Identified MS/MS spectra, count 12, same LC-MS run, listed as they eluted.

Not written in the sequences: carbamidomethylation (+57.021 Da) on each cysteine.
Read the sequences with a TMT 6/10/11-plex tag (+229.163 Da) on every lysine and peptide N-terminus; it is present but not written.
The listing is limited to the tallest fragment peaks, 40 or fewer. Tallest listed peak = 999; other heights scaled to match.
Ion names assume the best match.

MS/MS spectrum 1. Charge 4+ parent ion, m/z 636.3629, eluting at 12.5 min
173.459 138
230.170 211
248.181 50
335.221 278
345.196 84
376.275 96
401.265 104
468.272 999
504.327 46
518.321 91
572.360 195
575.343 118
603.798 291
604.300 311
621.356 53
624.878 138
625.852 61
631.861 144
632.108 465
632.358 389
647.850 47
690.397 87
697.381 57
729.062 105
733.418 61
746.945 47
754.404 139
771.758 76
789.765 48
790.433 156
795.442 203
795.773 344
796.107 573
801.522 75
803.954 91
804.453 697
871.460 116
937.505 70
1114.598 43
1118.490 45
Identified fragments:
230.170	tag ion
335.221	y3^2
345.196	b1
376.275	y1
401.265	b3^2
468.272	y5^2
518.321	b5^2
575.343	b6^2
624.878	b7^2
631.861	p-H2O^4
632.108	p-NH3^4
632.358	p-NH3^4 M+1
647.850	y8^2
690.397	b8^2
697.381	y9^2
733.418	y14^3
746.945	b9^2
754.404	y10^2
795.442	b10-H2O^2
801.522	b3
804.453	b10^2
871.460	y12^2
937.505	b12^2
Ranking:
1. DVKPHNVMIDHEHRK: 99%

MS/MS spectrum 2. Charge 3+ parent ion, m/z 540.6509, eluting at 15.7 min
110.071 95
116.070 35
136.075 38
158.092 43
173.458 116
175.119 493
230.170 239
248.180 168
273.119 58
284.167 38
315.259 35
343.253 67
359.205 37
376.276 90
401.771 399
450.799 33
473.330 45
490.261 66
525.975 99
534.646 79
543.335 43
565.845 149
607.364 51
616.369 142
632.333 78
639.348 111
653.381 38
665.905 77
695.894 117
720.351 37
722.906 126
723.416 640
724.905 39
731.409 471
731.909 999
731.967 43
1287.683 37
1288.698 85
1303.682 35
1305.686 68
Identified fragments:
158.092	y1-NH3
175.119	y1
230.170	tag ion
273.119	y2-NH3
315.259	a1
343.253	b1
450.799	b4^2
490.261	y4
534.646	p-H2O^3
543.335	b3
565.845	b6^2
607.364	b7-H2O^2
616.369	b7^2
639.348	y9^2
665.905	b8^2
720.351	y6
723.416	b9^2
Ranking:
1. LAEKTETVDR: 99%

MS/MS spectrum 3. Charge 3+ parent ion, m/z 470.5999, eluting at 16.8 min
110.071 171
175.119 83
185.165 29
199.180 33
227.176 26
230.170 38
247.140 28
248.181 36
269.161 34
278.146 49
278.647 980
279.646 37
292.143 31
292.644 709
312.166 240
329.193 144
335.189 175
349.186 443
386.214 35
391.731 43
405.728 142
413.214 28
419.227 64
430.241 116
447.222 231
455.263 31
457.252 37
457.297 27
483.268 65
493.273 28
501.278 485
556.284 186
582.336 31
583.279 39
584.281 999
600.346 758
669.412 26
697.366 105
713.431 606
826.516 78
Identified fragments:
110.071	immonium H
175.119	y1
199.180	int(LL-CO)
227.176	int(LL)
230.170	tag ion
292.644	b3^2
312.166	y3-NH3
329.193	y3
349.186	b4^2
405.728	b5^2
413.214	y4-NH3
419.227	a2
430.241	y4
447.222	b2
455.263	b6^2
483.268	y5-H2O
501.278	y5
556.284	a3
582.336	y6-H2O
584.281	b3
600.346	y6
697.366	b4
713.431	y7
826.516	y8
Ranking:
1. GCHLLVATPGR: 99%

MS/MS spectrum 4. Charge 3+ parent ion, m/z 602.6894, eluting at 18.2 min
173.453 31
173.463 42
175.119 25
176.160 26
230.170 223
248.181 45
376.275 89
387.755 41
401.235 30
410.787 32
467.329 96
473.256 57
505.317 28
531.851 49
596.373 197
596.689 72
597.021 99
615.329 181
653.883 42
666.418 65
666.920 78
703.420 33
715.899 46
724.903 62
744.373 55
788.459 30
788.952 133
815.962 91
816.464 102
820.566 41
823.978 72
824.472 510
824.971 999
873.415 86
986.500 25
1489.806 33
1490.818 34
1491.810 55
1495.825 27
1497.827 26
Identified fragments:
230.170	tag ion
376.275	y1
401.235	b2
410.787	y3^2
467.329	y4^2
531.851	y5^2
596.373	y6^2
596.689	p-H2O^3
597.021	p-NH3^3
615.329	b4
653.883	y7^2
703.420	y8^2
715.899	b9^2
744.373	b5
820.566	y3
873.415	b6
986.500	b7
Ranking:
1. GNVDEELSKK: 99%

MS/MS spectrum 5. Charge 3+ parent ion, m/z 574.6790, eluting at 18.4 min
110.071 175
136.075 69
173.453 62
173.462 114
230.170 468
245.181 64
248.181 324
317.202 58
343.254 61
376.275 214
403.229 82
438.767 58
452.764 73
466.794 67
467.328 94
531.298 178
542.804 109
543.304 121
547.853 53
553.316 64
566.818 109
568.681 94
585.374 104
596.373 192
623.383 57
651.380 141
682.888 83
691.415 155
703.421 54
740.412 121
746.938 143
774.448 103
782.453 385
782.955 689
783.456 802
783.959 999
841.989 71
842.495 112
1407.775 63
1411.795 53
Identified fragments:
230.170	tag ion
317.202	b1
376.275	y1
467.328	y4^2
531.298	b3
568.681	p-H2O^3
596.373	y6^2
703.421	y8^2
Ranking:
1. SVDEELSKK: 90%

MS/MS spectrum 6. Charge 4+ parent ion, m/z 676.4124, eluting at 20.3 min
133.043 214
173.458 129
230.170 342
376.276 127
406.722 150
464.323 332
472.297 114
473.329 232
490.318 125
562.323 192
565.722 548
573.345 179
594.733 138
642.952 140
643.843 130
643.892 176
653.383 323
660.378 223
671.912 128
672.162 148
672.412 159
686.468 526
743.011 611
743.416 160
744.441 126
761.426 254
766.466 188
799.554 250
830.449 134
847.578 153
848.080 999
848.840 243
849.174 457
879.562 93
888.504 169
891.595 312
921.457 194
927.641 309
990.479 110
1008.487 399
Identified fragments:
133.043	immonium C(cam)
230.170	tag ion
376.276	y1
464.323	y4^2
472.297	b2
473.329	y2
565.722	y9^3
573.345	b3
594.733	y10^3
642.952	y5^2
660.378	b4
671.912	p-H2O^4
672.162	p-NH3^4
672.412	p-NH3^4 M+1
686.468	y6^2
743.011	y7^2
743.416	b5-H2O
761.426	b5
799.554	y8^2
848.080	y9^2
888.504	b12^2
891.595	y10^2
921.457	b6
927.641	y4
990.479	b7-H2O
1008.487	b7
Ranking:
1. ELTSTCSPIISKPKPK: 99%

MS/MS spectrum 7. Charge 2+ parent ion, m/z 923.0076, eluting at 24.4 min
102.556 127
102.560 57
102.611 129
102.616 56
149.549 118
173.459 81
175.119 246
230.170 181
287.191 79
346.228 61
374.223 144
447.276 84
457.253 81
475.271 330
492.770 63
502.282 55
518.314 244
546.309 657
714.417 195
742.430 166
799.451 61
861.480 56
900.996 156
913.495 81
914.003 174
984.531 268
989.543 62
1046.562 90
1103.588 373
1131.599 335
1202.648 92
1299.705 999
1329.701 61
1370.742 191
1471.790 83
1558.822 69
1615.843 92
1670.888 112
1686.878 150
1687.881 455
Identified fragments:
175.119	y1
230.170	tag ion
287.191	b1
346.228	a2
374.223	b2
447.276	a3
475.271	b3
518.314	a4
546.309	b4
714.417	y6
742.430	b6
799.451	b7
861.480	y7
913.495	b9
914.003	p-H2O^2
984.531	b10
989.543	y9
1046.562	y10
1103.588	y11
1131.599	b11
1202.648	y12
1299.705	y13
1329.701	b13
1370.742	y14
1471.790	y15
1558.822	y16
1670.888	b16
Ranking:
1. GSTAPVGGGAFPTIVER: 99%

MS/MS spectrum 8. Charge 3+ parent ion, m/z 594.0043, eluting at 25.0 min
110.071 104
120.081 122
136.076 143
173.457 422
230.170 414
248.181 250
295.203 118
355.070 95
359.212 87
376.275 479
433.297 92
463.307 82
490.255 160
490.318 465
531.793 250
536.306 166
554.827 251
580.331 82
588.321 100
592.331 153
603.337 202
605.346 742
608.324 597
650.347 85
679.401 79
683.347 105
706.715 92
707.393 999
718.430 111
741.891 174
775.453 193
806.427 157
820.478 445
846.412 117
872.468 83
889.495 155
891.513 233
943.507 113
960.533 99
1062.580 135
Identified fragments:
136.076	immonium Y
230.170	tag ion
376.275	y1
490.318	y2
580.331	a3
605.346	y3
608.324	b3
679.401	a4
707.393	b4
718.430	y4
775.453	y5
820.478	b5
872.468	y6-NH3
889.495	y6
891.513	b6
943.507	y7-NH3
960.533	y7
1062.580	b8
Ranking:
1. YSQVLANGLDNK: 99%

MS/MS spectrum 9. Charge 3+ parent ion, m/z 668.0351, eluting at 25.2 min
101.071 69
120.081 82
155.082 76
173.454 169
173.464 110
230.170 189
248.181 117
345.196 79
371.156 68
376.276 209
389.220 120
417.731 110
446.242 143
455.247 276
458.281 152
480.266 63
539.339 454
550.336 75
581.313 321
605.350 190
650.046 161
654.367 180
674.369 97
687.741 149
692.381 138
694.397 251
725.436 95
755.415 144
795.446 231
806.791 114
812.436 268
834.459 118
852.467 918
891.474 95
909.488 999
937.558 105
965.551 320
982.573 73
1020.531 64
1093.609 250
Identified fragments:
101.071	immonium Q
155.082	int(PG)
230.170	tag ion
371.156	int(PGTD)
376.276	y1
446.242	y6-H2O^2
455.247	y6^2
480.266	b2
539.339	y2
581.313	b3
654.367	y3
694.397	b4
755.415	y4
795.446	b5
812.436	y5
834.459	b6-H2O
852.467	b6
891.474	y6-H2O
909.488	y6
937.558	a7
965.551	b7
1093.609	b8
Ranking:
1. SYTITGLQPGTDYK: 99%

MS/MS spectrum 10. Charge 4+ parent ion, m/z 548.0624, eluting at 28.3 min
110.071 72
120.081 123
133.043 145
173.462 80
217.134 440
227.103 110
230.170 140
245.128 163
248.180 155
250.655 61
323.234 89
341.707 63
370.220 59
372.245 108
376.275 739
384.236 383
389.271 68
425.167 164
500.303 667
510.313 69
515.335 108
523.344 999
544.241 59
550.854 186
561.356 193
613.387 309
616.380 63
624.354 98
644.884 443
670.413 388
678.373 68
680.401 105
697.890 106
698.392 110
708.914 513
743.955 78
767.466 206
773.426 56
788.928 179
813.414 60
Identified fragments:
133.043	immonium C(cam)
230.170	tag ion
323.234	y3^2
372.245	b2
500.303	b3
515.335	y7^2
550.854	y8^2
613.387	b4
644.884	y10^2
680.401	y11^2
708.914	y12^2
788.928	y13^2
813.414	b6-NH3
Ranking:
1. AAQLCGAGMAAVVDKIR: 99%

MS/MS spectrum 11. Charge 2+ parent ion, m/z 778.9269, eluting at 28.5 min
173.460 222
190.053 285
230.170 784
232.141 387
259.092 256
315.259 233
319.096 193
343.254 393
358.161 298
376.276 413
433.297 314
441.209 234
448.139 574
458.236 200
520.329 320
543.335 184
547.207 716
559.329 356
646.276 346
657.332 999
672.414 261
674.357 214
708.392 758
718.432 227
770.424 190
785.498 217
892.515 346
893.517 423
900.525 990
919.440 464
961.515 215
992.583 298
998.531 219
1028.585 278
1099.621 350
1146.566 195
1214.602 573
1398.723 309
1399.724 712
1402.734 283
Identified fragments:
230.170	tag ion
232.141	y2
315.259	a1
343.254	b1
441.209	y4-NH3
458.236	y4
559.329	b3
657.332	y6
672.414	b4
785.498	b5
900.525	b6
998.531	y9
1028.585	b7
1099.621	b8
1214.602	y11
Ranking:
1. LSELLDQAPEGR: 99%

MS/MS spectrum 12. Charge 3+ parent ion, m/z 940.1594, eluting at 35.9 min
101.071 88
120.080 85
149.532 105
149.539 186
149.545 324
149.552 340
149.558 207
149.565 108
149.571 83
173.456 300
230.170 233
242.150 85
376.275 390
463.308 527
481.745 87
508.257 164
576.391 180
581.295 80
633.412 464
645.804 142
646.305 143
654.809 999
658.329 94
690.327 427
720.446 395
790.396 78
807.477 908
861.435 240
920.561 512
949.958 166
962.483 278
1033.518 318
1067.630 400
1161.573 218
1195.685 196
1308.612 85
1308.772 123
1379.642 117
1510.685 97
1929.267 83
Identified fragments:
101.071	immonium Q
120.080	immonium F
230.170	tag ion
242.150	int(LQ)
376.275	y1
463.308	y2
576.391	y3
633.412	y4
720.446	y5
790.396	b5
807.477	y6
861.435	b6
920.561	y7
962.483	b7
1033.518	b8
1067.630	y8
1161.573	b9
1195.685	y9
1308.612	b10
1308.772	y10
1379.642	b11
1510.685	b12
Ranking:
1. VAM[+15.9949]QDATAQM[+15.9949]AMLQFISSGLSK: 99%

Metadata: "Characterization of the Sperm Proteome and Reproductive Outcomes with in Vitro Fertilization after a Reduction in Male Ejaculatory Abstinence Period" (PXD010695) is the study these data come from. The sample material stems from Homo sapiens. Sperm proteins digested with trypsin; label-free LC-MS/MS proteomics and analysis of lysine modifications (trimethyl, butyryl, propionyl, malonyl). Sample details: material: sperm from semen; clinical group: normal. Digestion of the proteins employed trypsin. Fragmentation: HCD; instrument: Orbitrap Fusion.